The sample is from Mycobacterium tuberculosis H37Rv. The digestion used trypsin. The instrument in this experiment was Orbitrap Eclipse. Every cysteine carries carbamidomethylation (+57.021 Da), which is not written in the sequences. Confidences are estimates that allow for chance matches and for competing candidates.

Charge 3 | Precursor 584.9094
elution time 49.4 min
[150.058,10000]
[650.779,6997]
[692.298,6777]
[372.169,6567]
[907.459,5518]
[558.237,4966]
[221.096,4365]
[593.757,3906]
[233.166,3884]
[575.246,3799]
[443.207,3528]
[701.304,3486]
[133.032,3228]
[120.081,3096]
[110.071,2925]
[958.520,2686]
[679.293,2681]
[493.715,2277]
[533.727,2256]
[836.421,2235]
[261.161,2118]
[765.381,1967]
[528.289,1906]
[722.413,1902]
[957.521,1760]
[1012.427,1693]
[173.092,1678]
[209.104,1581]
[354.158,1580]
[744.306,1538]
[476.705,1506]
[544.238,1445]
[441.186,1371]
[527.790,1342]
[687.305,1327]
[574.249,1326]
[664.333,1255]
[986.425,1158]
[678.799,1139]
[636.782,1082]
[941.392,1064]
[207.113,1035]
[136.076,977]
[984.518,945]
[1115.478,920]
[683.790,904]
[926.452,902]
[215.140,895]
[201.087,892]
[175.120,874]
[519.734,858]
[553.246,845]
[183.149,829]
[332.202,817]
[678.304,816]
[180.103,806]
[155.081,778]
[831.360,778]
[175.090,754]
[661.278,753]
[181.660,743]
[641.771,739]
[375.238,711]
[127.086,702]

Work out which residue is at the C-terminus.
Methionine (M)

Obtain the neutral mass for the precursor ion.
Taking the proton mass 1.00728 off the m/z and then multiplying by 3 gives 1751.706 Da.

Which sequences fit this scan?
AYHAMSSTHEANTMAM (99%)

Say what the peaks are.
150.058: y1, 650.779: b12(2+), 692.298: b13-H2O(2+), 372.169: b3, 558.237: b10(2+), 221.096: y2, 593.757: b11(2+), 443.207: b4, 701.304: b13(2+), 110.071: imm(H), 493.715: b9(2+), 173.092: internal-EA-CO, 209.104: internal-HA, 354.158: b3-H2O, 574.249: b5, 986.425: b9, 207.113: a2, 136.076: imm(Y), 1115.478: b10, 201.087: internal-EA, 831.360: b8-H2O, 661.278: b6, 641.771: b12-H2O(2+)

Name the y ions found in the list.
y1 and y2.

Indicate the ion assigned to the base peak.
m/z: 150.058 | Ion: y1 | Description: the last residue (M), charge 1+

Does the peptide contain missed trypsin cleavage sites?
None.

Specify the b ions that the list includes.
b3, b4, b5, b6, b9, b10, b11, b12 and b13.